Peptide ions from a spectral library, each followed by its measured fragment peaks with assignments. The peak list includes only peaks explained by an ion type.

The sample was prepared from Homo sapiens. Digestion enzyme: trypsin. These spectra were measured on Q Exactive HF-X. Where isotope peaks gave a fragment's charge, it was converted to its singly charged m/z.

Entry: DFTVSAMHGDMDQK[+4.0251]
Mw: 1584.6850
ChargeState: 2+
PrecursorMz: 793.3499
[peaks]
  [201.124,4] <internal TV>
  [235.108,41] <a2>
  [261.187,11] <y2-18>
  [262.170,24] <y2-17>
  [263.103,31] <b2>
  [279.197,17] <y2>
  [336.155,3] <a3>
  [346.140,48] <b3-18>
  [364.150,34] <b3>
  [394.223,5] <y3>
  [445.209,14] <b4-18>
  [525.263,13] <y4>
  [532.240,4] <b5-18>
  [603.278,5] <b6-18>
  [621.292,3] <b6>
  [640.296,5] <y5>
  [662.305,6] <y12^2+>
  [697.311,32] <y6>
  [816.355,5] <y7-18>
  [834.374,40] <y7>
  [889.387,6] <b8>
  [947.400,5] <y8-18>
  [965.413,28] <y8>
  [1036.449,27] <y9>
  [1061.440,13] <b10>
  [1105.472,10] <y10-18>
  [1123.481,100] <y10>
  [1192.483,6] <b11>
  [1222.551,34] <y11>
  [1289.504,5] <b12-18>
  [1307.506,34] <b12>
  [1323.603,8] <y12>
  [1435.567,6] <b13>
END
Confidence: 0.99